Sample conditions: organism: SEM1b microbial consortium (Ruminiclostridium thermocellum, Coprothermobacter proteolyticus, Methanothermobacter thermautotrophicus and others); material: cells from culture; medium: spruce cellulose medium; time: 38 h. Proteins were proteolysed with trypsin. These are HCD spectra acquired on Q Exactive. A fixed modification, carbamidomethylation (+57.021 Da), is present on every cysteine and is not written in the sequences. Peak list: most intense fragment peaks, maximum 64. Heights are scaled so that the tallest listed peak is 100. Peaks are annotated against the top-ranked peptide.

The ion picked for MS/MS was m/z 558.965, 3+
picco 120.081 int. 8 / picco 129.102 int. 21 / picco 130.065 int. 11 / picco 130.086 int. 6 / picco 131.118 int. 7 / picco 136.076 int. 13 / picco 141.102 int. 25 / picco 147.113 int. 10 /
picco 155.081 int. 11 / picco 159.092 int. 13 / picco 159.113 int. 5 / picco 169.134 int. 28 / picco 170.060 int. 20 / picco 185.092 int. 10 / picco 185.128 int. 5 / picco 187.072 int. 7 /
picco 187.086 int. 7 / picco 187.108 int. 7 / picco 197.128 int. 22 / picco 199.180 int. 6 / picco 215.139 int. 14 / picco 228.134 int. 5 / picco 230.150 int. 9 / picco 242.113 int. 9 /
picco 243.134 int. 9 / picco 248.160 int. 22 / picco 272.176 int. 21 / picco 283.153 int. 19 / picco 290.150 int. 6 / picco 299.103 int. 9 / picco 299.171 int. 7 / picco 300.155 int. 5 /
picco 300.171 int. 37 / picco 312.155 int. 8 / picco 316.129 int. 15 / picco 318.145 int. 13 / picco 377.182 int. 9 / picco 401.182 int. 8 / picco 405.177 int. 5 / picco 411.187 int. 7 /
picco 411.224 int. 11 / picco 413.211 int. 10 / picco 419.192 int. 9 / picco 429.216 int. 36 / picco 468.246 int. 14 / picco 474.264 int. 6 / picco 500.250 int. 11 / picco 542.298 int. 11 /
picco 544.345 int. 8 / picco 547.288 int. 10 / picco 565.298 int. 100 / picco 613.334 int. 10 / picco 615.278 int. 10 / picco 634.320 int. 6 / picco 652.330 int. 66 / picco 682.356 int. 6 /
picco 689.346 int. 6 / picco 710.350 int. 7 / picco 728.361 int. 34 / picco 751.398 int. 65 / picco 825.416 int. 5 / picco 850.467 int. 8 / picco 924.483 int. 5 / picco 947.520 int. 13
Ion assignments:
129.102,y1-H2O
130.086,y1-NH3
136.076,immonium Y
147.113,y1
155.081,int PG
159.092,immonium W
159.113,int VS-CO
169.134,int PV-CO
185.092,int SP
185.128,int LA
187.072,int AD
187.108,int VS
197.128,int PV
215.139,int EL-CO
230.150,y2-H2O
242.113,int SPG
243.134,int EL
248.160,y2
272.176,a2
283.153,y5++
300.155,int LAD
300.171,b2
312.155,int DPV
316.129,int WE
318.145,int PGY
405.177,int SPGY
411.224,y3
419.192,int PGYT
429.216,b3
468.246,y4
474.264,y9++
500.250,int WELA
542.298,b4
547.288,y5-H2O
565.298,y5
613.334,b5
634.320,y6-H2O
652.330,y6
710.350,b6-H2O
728.361,b6
751.398,y7
825.416,b7
850.467,y8
924.483,b8
947.520,y9
Likeliest peptide: IWELADPVVSPGYTK, very high, 99%
Theoretical neutral mass: 1673.8665 Da; Intensity explained: 82%; Backbone bonds with an ion: 13 of 14; Precursor neutral mass: 1673.873 Da; Order not fixed by the main ion series: I1-W2